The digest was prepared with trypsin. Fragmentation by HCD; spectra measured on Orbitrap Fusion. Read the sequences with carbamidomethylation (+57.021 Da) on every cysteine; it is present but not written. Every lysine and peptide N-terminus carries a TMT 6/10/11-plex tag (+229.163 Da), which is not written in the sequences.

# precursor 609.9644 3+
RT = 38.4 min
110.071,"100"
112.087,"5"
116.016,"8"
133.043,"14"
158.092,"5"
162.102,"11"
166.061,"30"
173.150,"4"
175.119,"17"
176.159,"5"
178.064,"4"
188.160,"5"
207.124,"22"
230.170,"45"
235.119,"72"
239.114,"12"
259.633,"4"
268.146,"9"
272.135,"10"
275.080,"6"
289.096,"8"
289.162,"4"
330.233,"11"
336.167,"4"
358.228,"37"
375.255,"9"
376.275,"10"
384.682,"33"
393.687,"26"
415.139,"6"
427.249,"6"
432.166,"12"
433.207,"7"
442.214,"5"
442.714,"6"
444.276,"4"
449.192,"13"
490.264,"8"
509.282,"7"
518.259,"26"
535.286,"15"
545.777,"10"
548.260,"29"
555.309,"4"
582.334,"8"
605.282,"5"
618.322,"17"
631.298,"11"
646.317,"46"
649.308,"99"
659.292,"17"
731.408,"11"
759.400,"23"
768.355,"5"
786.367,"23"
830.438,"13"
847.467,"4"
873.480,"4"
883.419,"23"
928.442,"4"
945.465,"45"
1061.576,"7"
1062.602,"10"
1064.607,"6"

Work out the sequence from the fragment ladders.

Precursor m/z 609.9644, charge 3+, neutral mass 1826.871 Da.

The y series is read from the C-terminus and starts from water plus a proton (19.018):
y1 175.119: +156.101 = R
y2 289.162: +114.043 = N
y3 449.192: +160.030 = C(+57.02)
y4 548.260: +99.068 = V
y5 649.308: +101.048 = T
y6 786.367: +137.059 = H
y7 883.419: +97.052 = P
Step from the last y ion to MH+: 944.46 = unidentified residues

The b series is read from the N-terminus and starts from a proton (1.007):
b1 358.228: +357.221 = Q with the terminal +229.16
b2 518.259: +160.031 = C(+57.02)
b3 646.317: +128.058 = Q
b4 759.400: +113.083 = L/I
b5 830.438: +71.038 = A
b6 945.465: +115.027 = D

The peptide in the match is QCQLADPHTVCNR, at 1826.872 Da by calculation. Note that the steps do not separate L from I.

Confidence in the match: 99%
Peaks accounted for:
m/z 110.071: immonium H
m/z 112.087: immonium R-NH3
m/z 133.043: immonium C(cam)
m/z 158.092: y1-NH3+
m/z 175.119: y1+
m/z 207.124: PH-CO internal
m/z 230.170: tag ion
m/z 235.119: PH internal
m/z 239.114: HT internal
m/z 272.135: y2-NH3+
m/z 275.080: CN internal
m/z 289.096: CQ internal
m/z 289.162: y2+
m/z 330.233: a1+
m/z 336.167: PHT internal
m/z 358.228: b1+
m/z 384.682: y6-H2O++
m/z 393.687: y6++
m/z 432.166: y3-NH3+
m/z 433.207: y7-H2O++
m/z 442.214: y7++
m/z 442.714: y7++ iso1
m/z 449.192: y3+
m/z 490.264: a2+
m/z 518.259: b2+
m/z 548.260: y4+
m/z 618.322: a3+
m/z 631.298: y5-H2O+
m/z 646.317: b3+
m/z 649.308: y5+
m/z 731.408: a4+
m/z 759.400: b4+
m/z 768.355: y6-H2O+
m/z 786.367: y6+
m/z 830.438: b5+
m/z 883.419: y7+
m/z 928.442: b6-NH3+
m/z 945.465: b6+